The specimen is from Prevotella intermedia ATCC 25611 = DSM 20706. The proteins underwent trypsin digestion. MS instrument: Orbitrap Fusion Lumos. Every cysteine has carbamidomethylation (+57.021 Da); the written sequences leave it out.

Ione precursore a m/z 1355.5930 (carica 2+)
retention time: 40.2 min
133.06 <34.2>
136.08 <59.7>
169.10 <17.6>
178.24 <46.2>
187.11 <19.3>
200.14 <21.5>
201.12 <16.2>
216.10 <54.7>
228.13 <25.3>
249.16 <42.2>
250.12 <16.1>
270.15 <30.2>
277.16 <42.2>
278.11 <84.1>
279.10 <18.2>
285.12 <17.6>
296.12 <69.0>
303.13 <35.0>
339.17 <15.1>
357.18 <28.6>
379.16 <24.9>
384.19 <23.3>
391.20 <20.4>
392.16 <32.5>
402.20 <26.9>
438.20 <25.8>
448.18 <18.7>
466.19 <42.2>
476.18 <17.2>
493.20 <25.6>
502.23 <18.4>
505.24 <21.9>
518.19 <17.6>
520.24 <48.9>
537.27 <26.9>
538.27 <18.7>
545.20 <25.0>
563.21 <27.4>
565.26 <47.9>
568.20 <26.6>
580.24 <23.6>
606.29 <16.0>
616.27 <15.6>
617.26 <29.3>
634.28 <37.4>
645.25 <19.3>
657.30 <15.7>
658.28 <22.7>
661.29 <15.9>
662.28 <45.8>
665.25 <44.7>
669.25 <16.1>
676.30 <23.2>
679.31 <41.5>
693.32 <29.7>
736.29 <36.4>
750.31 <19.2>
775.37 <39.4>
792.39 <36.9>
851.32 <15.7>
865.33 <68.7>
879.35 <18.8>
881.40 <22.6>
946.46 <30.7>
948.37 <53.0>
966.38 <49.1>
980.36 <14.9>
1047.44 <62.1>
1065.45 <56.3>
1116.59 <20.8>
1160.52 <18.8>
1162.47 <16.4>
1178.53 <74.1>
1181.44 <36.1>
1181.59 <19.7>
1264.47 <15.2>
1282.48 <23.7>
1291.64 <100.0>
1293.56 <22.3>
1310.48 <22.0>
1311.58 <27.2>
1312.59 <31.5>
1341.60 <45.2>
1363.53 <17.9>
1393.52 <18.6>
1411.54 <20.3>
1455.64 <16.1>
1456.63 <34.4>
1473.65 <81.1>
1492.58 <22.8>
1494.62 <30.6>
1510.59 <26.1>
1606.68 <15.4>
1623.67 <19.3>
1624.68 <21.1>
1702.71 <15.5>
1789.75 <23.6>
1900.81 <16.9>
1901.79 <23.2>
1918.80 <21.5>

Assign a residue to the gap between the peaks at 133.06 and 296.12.
Gap: 163.06 | Match: tyrosine (Y) | Residue mass: 163.06

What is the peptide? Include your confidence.
VSTNYNIESNDPAEDDHAETVLYN - very strong, 99%

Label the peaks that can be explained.
133.06: y1 | 136.08: imm(Y) | 169.10: b2-H2O | 187.11: b2 | 270.15: b3-H2O | 278.11: y2-H2O | 279.10: y2-NH3 | 285.12: internal STN-H2O | 296.12: y2 | 303.13: internal STN | 339.17: internal NIE-H2O | 357.18: internal NIE | 379.16: internal TNY | 384.19: b4-H2O | 391.20: y3-H2O | 392.16: internal NYN | 402.20: b4 | 466.19: internal STNY | 493.20: internal TNYN | 505.24: internal NYNI | 520.24: internal YNIE | 537.27: a5 | 565.26: b5 | 661.29: b6-H2O | 662.28: b6-NH3 | 665.25: internal PAEDDH | 679.31: b6 | 775.37: b7-NH3 | 792.39: b7 | 946.46: y8 | 1455.64: y13-H2O | 1456.63: y13-NH3 | 1473.65: y13 | 1702.71: y15 | 1789.75: y16 | 1901.79: b17 | 1918.80: y17

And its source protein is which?
Multifunctional fusion protein (secD, A0A2G8I9Q0), residues 762 to 785; it is shared, with other genes numbering 1.

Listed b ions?
b2, b4, b5, b6, b7 and b17.